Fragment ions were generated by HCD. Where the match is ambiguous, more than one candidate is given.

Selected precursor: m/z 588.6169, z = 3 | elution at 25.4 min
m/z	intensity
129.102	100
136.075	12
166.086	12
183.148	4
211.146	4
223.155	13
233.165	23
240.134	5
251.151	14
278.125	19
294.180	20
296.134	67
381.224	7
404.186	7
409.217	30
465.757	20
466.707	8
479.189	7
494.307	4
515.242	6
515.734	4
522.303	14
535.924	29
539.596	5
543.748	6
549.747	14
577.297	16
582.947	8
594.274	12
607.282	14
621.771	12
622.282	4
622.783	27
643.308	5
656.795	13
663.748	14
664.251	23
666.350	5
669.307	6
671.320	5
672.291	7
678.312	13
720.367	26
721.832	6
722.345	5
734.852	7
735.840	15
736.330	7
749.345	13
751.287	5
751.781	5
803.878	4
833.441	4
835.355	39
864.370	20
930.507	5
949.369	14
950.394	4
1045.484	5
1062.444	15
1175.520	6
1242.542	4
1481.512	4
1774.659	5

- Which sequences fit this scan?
  SAHILGSPHDGDGPEKF
Posterior probability: 0.99

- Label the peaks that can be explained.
  - 166.086: y1
- 278.125: b3-18
- 294.180: y2
- 296.134: b3
- 381.224: a4
- 409.217: b4
- 494.307: a5
- 522.303: b5
- 535.924: y15^3+
- 549.747: y10^2+
- 577.297: y5
- 594.274: b12^2+
- 621.771: y12^2+
- 622.783: b13^2+
- 666.350: b7
- 669.307: y13-18^2+
- 678.312: y13^2+
- 734.852: y14^2+
- 735.840: b15^2+
- 749.345: y7
- 864.370: y8
- 1242.542: y12